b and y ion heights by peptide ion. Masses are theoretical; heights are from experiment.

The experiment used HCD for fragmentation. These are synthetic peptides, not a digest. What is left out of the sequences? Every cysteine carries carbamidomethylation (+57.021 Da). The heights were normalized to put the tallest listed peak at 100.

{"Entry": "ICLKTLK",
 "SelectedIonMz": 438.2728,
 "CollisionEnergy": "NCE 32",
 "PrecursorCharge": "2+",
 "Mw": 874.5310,
 "mz_values": [147.113, 260.197, 274.122, 361.245, 381.731, 387.206, 489.340, 515.301, 602.424, 616.349, 729.433, 762.454],
 "intensity_values": [25.0, 8.0, 41.0, 28.0, 46.0, 5.0, 23.0, 2.0, 62.0, 23.0, 3.0, 100.0],
 "ion": ["y1", "y2", "b2", "y3", "y6++", "b3", "y4", "b4", "y5", "b5", "b6", "y6"]}

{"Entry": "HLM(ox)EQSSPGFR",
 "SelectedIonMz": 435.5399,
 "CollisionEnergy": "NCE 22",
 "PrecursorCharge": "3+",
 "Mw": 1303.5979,
 "mz_values": [175.119, 238.634, 251.150, 264.118, 282.150, 328.147, 371.663, 379.209, 398.186, 476.262, 527.228, 563.294, 650.326, 655.287, 742.319, 829.351],
 "intensity_values": [1.0, 35.0, 2.0, 4.0, 6.0, 15.0, 11.0, 9.0, 6.0, 100.0, 12.0, 15.0, 18.0, 12.0, 6.0, 3.0],
 "ion": ["y1", "y4++", "b2", "b4++", "y5++", "b5++", "b6++", "y3", "b3", "y4", "b4", "y5", "y6", "b5", "b6", "b7"]}

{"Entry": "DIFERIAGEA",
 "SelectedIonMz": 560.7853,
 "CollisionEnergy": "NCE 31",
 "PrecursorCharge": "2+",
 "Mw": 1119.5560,
 "mz_values": [219.098, 229.118, 276.119, 331.169, 347.156, 376.187, 423.229, 446.730, 460.240, 516.261, 616.341, 661.330, 745.384, 774.414, 845.452, 892.452, 902.473, 1031.516],
 "intensity_values": [3.0, 38.0, 9.0, 2.0, 5.0, 4.0, 1.0, 10.0, 2.0, 2.0, 11.0, 11.0, 24.0, 12.0, 30.0, 100.0, 14.0, 11.0],
 "ion": ["y2", "b2", "y3", "b5++", "y4", "b3", "b7++", "y8++", "y5", "b9++", "y6", "b5", "y7", "b6", "b7", "y8", "b8", "b9"]}

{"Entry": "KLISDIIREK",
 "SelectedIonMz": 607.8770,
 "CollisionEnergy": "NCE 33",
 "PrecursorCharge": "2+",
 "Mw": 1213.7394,
 "mz_values": [147.113, 242.186, 355.270, 430.745, 432.257, 442.302, 470.303, 487.287, 534.824, 543.830, 545.341, 557.329, 658.425, 670.413, 773.452, 783.497, 860.484, 973.568, 1068.641, 1086.652],
 "intensity_values": [6.0, 14.0, 12.0, 2.0, 5.0, 2.0, 1.0, 8.0, 3.0, 19.0, 8.0, 4.0, 26.0, 2.0, 17.0, 1.0, 80.0, 100.0, 4.0, 42.0],
 "ion": ["y1", "b2", "b3", "y7++", "y3", "b4", "b8++", "y8++", "b9++", "y9++", "y4", "b5", "y5", "b6", "y6", "b7", "y7", "y8", "b9", "y9"]}

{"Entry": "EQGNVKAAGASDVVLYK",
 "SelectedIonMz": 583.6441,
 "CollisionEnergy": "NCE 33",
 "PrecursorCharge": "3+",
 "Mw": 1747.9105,
 "mz_values": [147.113, 258.108, 310.176, 412.232, 423.260, 522.329, 528.241, 564.768, 611.346, 614.302, 621.397, 660.880, 717.901, 727.373, 736.424, 746.412, 823.456, 894.493, 951.515, 1022.552, 1093.589, 1128.528, 1221.684],
 "intensity_values": [43.9, 14.3, 100.0, 2.2, 76.9, 73.6, 6.6, 5.5, 27.5, 2.2, 48.3, 7.7, 3.3, 2.2, 52.7, 30.8, 85.7, 18.7, 58.3, 36.3, 36.3, 6.6, 6.6],
 "ion": ["y1", "b2", "y2", "y7++", "y3", "y4", "b5", "b12++", "y12++", "b13++", "y5", "y13++", "y14++", "b7", "y6", "y15++", "y7", "y8", "y9", "y10", "y11", "b12", "y12"]}

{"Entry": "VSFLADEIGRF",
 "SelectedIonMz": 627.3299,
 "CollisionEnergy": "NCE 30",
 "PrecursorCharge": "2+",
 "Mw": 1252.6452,
 "mz_values": [166.086, 187.108, 322.187, 334.176, 379.209, 447.260, 492.293, 534.280, 621.336, 736.362, 807.400, 920.484, 1067.552, 1154.584],
 "intensity_values": [9.0, 13.0, 3.0, 16.0, 14.0, 4.0, 11.0, 6.0, 16.0, 44.0, 100.0, 35.0, 17.0, 16.0],
 "ion": ["y1", "b2", "y2", "b3", "y3", "b4", "y4", "y9++", "y5", "y6", "y7", "y8", "y9", "y10"]}

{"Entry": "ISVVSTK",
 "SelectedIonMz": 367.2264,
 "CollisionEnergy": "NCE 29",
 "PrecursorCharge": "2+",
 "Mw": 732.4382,
 "mz_values": [147.113, 201.123, 248.160, 335.193, 434.261, 533.329, 620.361],
 "intensity_values": [12.0, 17.0, 18.0, 48.0, 35.0, 34.0, 100.0],
 "ion": ["y1", "b2", "y2", "y3", "y4", "y5", "y6"]}

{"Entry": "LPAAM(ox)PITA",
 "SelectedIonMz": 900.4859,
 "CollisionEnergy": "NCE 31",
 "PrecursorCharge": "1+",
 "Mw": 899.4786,
 "mz_values": [191.103, 211.144, 282.181, 353.218, 401.239, 500.254, 548.275, 597.307, 710.391, 787.402, 811.438],
 "intensity_values": [5.0, 30.0, 10.0, 36.0, 49.0, 100.0, 12.0, 15.0, 19.0, 11.0, 6.0],
 "ion": ["y2", "b2", "b3", "b4", "y4", "b5", "y5", "b6", "b7", "y8", "b8"]}

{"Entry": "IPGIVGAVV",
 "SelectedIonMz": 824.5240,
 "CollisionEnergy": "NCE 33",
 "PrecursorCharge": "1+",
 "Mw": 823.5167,
 "mz_values": [211.144, 217.155, 268.166, 288.192, 345.213, 381.250, 444.282, 480.318, 537.340, 608.377, 707.445, 711.440],
 "intensity_values": [11.0, 10.0, 100.0, 1.0, 2.0, 41.0, 8.0, 21.0, 11.0, 25.0, 12.0, 25.0],
 "ion": ["b2", "y2", "b3", "y3", "y4", "b4", "y5", "b5", "b6", "b7", "b8", "y8"]}

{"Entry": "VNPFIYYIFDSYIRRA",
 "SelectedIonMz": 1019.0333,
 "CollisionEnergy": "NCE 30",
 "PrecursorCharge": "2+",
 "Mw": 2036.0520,
 "mz_values": [214.119, 246.156, 311.171, 402.257, 458.240, 515.341, 571.324, 652.343, 678.405, 733.875, 734.387, 765.437, 790.417, 880.464, 897.451, 912.478, 969.499, 974.509, 1010.535, 1027.532, 1140.616, 1157.603, 1272.630, 1303.679, 1466.743, 1579.827],
 "intensity_values": [21.0, 8.0, 11.0, 2.0, 25.0, 1.0, 19.0, 3.0, 2.0, 5.0, 17.0, 100.0, 4.0, 7.0, 10.0, 56.0, 10.0, 7.0, 38.0, 6.0, 4.0, 1.0, 5.0, 5.0, 6.0, 2.0],
 "ion": ["b2", "y2", "b3", "y3", "b4", "y4", "b5", "y10++", "y5", "y11++", "b6", "y6", "y12++", "y7", "b7", "y14++", "y15++", "b15++", "b8", "y8", "y9", "b9", "b10", "y10", "y11", "y12"]}